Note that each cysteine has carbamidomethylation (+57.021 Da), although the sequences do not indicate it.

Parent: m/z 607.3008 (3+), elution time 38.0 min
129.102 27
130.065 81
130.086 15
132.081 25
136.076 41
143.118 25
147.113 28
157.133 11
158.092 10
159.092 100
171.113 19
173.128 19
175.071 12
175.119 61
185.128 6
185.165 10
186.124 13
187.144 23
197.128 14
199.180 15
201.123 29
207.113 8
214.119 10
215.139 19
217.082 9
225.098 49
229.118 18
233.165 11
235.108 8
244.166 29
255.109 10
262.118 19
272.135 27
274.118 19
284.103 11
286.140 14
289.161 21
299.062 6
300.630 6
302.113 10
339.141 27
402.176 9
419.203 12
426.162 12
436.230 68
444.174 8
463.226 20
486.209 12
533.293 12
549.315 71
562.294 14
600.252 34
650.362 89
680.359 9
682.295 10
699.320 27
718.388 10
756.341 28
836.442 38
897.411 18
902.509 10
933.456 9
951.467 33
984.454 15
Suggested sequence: SHNFNVGLDWTLFNR (prob. 99%)
Modifications: none
Elemental formula: C83H118N24O23
Calculated monoisotopic mass: 1818.8802 Da
Error: +0.2 ppm
Share of listed intensity explained: 66%
Bonds covered: 13 of 14
Neutral mass: 1818.881 Da
Identified fragments: int(GL-28) at 143.118; y1-17 at 158.092; immonium W at 159.092; int(GL) at 171.113; y1 at 175.119; int(NV-28) at 186.124; int(TL-28) at 187.144; int(TL-18) at 197.128; int(LD-28) at 201.123; int(NV) at 214.119; int(TL) at 215.139; b2 at 225.098; int(LD) at 229.118; int(NF) at 262.118; y2-17 at 272.135; int(DW-28) at 274.118; int(GLD) at 286.140; y2 at 289.161; b5(2+) at 300.630; int(DW) at 302.113; b3 at 339.141; y3-17 at 419.203; y3 at 436.230; b4 at 486.209; y4 at 549.315; b5 at 600.252; y5 at 650.362; b6-17 at 682.295; b6 at 699.320; b7 at 756.341; y6 at 836.442; y7-18 at 933.456; y7 at 951.467; b9 at 984.454

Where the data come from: Peptides were generated by digestion with trypsin. Fragment spectra were generated by HCD and measured on Q Exactive.